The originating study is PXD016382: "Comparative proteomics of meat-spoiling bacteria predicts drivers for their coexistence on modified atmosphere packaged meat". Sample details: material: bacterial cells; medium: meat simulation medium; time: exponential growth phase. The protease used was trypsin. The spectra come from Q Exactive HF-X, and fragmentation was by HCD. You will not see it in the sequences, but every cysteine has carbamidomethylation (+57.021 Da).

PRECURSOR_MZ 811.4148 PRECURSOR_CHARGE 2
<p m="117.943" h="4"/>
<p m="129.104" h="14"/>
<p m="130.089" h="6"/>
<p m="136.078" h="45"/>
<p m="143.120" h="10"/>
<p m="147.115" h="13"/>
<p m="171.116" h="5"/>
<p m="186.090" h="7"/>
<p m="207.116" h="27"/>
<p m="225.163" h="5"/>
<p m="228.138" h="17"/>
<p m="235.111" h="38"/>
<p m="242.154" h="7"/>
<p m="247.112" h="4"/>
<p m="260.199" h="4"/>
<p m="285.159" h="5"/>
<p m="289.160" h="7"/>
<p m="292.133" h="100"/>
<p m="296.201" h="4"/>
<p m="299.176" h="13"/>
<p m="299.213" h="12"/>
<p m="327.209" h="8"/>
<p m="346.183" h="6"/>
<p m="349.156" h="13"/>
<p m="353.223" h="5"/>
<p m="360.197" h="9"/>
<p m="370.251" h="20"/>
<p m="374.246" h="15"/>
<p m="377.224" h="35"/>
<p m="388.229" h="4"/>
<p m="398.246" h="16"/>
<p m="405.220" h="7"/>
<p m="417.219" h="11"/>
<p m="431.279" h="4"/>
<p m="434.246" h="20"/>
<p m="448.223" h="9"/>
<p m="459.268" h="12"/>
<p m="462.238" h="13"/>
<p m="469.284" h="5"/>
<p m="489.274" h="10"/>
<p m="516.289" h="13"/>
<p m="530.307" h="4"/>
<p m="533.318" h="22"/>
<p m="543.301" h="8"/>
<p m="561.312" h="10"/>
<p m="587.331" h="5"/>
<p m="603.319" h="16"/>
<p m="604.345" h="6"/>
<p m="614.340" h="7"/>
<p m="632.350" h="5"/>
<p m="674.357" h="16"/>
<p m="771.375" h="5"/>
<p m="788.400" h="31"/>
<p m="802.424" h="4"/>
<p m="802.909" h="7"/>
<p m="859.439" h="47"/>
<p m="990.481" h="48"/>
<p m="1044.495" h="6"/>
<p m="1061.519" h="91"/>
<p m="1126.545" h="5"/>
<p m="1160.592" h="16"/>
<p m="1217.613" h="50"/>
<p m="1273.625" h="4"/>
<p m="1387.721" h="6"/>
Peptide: YAGLGVAMANANDNIK [99%]
Elemental formula: C69H112N20O23S
Mass error: +13.6 ppm
Cleavages seen: 14 of 15
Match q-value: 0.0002
Source protein: Cof-type HAD-IIB family hydrolase (BTBSAS_40133, A0A291KEW8)
Organism: Brochothrix thermosphacta
Residues the ladder does not order: Y1-A2
Ions assigned: 129.104 -> y1-H2O | 130.089 -> y1-NH3 | 136.078 -> imm Y | 143.120 -> GL-CO internal | 147.115 -> y1 | 171.116 -> GL internal | 186.090 -> AN internal | 207.116 -> a2 | 228.138 -> NI internal | 235.111 -> b2 | 242.154 -> AGL internal | 260.199 -> y2 | 292.133 -> b3 | 299.176 -> AGLG internal | 327.209 -> GLGV internal | 374.246 -> y3 | 377.224 -> a4 | 405.220 -> b4 | 434.246 -> a5 | 462.238 -> b5 | 489.274 -> y4 | 533.318 -> a6 | 543.301 -> b6-H2O | 561.312 -> b6 | 603.319 -> y5 | 614.340 -> b7-H2O | 632.350 -> b7 | 674.357 -> y6 | 771.375 -> y7-NH3 | 788.400 -> y7 | 802.909 -> p-NH3^2 | 859.439 -> y8 | 990.481 -> y9 | 1044.495 -> y10-NH3 | 1061.519 -> y10 | 1160.592 -> y11 | 1217.613 -> y12 | 1387.721 -> y14